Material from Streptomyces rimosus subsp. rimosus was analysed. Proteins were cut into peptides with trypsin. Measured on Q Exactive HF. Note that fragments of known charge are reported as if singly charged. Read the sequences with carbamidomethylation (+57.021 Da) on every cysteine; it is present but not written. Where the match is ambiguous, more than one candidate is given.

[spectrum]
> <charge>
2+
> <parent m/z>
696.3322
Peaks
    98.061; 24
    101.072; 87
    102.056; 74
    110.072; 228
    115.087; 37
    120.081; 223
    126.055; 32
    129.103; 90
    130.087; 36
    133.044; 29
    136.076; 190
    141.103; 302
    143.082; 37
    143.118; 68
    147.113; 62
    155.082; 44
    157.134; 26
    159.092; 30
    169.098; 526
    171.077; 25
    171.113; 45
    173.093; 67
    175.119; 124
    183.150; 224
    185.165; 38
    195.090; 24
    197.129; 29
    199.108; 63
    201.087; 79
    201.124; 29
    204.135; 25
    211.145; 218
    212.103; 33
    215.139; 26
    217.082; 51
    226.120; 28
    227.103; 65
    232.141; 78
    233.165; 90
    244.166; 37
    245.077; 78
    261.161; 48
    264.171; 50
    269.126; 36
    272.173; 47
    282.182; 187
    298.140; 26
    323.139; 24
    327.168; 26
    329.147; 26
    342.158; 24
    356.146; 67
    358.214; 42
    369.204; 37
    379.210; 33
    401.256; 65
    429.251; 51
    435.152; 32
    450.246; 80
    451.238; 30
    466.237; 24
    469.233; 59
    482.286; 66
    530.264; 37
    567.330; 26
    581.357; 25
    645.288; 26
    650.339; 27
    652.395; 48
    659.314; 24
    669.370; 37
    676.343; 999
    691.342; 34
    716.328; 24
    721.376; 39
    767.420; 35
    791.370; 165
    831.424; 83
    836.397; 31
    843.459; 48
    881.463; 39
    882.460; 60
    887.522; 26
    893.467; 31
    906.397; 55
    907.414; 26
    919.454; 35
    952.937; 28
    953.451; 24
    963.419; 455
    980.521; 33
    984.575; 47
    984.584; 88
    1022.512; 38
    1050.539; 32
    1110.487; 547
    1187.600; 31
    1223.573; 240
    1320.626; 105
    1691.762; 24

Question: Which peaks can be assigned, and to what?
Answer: [(175.119, "y1"), (232.141, "y2"), (379.210, "y3"), (450.246, "y4"), (676.343, "y6"), (791.370, "y7"), (906.397, "y8"), (963.419, "y9"), (1110.487, "y10"), (1223.573, "y11"), (1320.626, "y12"), (169.098, "b2"), (282.182, "b3"), (429.251, "b4"), (716.328, "b7"), (659.314, "y6-NH3"), (264.171, "b3-H2O"), (141.103, "a2"), (401.256, "a4"), (173.093, "int. EA-CO"), (183.150, "int. PL-CO"), (199.108, "int. PE-CO"), (201.087, "int. EA"), (211.145, "int. PL"), (227.103, "int. PE"), (233.165, "int. LF-CO"), (261.161, "int. LF"), (298.140, "int. PEA"), (358.214, "int. PLF"), (435.152, "int. FGDD"), (530.264, "int. PLFGD"), (645.288, "int. PLFGDD"), (102.056, "Imm-E"), (120.081, "Imm-F")]

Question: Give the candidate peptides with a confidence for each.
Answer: APLFGDDPEAFGR
Chance of being right: 0.99

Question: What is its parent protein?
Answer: Taurine--pyruvate aminotransferase (tpa1, A0ABY3YX91), residues 185 to 197.

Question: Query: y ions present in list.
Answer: y1, y2, y3, y4, y6, y7, y8, y9, y10, y11 and y12.